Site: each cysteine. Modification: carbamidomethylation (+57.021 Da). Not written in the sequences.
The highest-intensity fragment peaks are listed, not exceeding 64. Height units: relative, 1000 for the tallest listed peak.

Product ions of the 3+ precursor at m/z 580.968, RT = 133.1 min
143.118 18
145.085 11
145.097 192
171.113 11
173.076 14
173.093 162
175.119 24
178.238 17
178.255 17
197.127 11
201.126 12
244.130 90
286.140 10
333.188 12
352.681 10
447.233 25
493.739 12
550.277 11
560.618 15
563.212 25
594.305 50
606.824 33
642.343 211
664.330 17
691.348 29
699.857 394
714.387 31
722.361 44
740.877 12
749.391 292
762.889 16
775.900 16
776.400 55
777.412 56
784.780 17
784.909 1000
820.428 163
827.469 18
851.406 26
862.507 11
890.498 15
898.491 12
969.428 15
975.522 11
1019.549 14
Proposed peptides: no reliable match
Observed mass: 1739.882 Da

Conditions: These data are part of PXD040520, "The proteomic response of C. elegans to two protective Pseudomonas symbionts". The sample derives from Caenorhabditis elegans. Experimental condition: material: whole body; genotype: wild type; treatment: Escherichia coli OP50 (control); time: 12 h post L4 (young adult); medium: peptone-free medium plates. Digested with trypsin. Acquisition details: instrument Orbitrap Fusion Lumos, fragmentation HCD.